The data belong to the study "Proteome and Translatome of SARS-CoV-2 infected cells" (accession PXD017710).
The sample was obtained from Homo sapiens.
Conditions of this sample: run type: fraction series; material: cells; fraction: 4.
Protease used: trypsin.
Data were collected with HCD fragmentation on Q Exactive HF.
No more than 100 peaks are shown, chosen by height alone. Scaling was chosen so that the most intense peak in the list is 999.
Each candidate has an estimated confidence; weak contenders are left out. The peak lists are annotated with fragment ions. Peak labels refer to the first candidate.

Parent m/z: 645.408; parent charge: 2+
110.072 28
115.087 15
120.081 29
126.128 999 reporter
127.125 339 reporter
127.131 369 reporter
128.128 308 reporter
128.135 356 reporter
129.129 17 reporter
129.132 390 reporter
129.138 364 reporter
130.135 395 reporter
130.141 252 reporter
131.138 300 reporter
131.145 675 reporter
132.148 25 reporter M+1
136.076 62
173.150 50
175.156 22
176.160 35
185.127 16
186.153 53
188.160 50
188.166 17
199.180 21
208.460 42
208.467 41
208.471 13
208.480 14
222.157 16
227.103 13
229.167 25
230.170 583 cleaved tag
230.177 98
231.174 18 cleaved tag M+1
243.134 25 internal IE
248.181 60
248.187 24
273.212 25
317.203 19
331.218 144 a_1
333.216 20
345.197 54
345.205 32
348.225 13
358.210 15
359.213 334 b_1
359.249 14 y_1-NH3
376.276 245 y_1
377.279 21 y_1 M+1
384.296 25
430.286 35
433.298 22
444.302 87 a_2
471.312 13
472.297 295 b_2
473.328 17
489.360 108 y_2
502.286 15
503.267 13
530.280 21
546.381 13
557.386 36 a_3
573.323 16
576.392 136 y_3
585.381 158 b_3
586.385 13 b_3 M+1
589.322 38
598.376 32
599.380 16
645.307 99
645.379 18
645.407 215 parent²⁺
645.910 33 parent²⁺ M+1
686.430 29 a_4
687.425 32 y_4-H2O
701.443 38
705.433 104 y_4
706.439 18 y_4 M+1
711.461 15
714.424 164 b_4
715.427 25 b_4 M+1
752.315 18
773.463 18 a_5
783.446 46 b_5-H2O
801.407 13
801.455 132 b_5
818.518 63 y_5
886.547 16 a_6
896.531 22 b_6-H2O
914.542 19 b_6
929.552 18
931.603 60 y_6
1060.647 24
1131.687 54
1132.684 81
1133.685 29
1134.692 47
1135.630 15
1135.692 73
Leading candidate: [TMT6plex]-ELIESIK[TMT6plex], probability 50% or [TMT6plex]-EILESLK[TMT6plex], probability 50%
The I/L forms fit the peaks equally well.